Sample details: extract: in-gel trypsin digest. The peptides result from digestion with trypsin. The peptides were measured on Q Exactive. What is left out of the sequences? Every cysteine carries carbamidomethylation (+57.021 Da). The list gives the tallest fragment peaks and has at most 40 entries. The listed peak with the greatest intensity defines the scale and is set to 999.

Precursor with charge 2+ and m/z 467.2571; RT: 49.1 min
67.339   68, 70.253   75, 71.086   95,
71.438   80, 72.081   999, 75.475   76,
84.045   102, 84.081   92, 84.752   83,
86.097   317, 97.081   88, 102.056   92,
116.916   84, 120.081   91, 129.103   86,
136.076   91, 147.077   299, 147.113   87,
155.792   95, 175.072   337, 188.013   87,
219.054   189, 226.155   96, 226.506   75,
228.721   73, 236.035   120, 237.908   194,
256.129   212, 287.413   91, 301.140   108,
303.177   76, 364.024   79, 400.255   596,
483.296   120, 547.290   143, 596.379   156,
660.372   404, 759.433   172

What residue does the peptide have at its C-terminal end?
The residue is lysine (K).

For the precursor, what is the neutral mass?
The calculation (m/z − 1.00728) × 2 returns 932.500 Da.

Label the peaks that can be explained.
mz,ion
147.11,y(1)
400.26,y(4)
547.29,y(5)
660.37,y(6)
759.43,y(7)
175.07,b(2)
129.10,y(1)-H2O
483.30,y(5)-CH4SO
596.38,y(6)-CH4SO
256.13,b(3)-H2O
147.08,a(2)
72.08,imm V
84.08,imm K-NH3
86.10,imm L/I

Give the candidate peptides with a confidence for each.
SSVLM[+15.9949]PGVK
How sure: near certain, 99%

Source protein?
Tripeptidyl-peptidase 2 (TPP2, F4JVN6), residues 1056 to 1064; the same sequence is also encoded elsewhere (other genes: 3).

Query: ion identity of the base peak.
The peak at m/z 72.081 is imm V: the immonium ion of valine.